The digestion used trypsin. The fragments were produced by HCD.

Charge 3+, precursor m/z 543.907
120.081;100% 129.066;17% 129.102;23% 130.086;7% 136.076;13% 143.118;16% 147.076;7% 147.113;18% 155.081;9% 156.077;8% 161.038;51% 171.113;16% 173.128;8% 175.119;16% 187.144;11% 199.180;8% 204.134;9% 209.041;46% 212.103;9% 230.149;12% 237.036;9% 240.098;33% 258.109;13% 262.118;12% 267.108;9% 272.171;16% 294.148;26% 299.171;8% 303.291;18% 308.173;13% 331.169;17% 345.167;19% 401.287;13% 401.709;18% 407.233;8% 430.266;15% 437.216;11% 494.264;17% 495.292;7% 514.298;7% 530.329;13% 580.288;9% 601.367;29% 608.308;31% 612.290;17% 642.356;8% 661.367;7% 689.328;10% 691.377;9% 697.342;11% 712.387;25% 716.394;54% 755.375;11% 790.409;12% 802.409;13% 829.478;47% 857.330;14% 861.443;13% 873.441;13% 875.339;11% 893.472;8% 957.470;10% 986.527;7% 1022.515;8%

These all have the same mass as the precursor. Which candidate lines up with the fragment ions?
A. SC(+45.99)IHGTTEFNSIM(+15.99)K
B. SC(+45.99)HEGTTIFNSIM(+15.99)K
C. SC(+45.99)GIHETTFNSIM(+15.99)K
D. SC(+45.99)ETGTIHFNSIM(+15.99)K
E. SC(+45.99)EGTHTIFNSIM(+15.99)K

Answer C: SC(+45.99)GIHETTFNSIM(+15.99)K.

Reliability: 99%
Annotation: {"immonium F": 120.081, "y1-18": 129.102, "y1-17": 130.086, "y1": 147.113, "a2": 209.041, "y2-64": 230.149, "b2": 237.036, "y2": 294.148, "internal GIH": 308.173, "y3": 407.233, "y4-64": 430.266, "internal GIHE": 437.216, "y4": 494.264, "y10-64^2": 580.288, "y5": 608.308, "y10^2": 612.290, "y6-64": 691.377, "y12^2": 697.342, "y6": 755.375, "b8-18": 857.330, "b8": 875.339, "y8-64": 893.472, "y8": 957.470, "y9-64": 1022.515}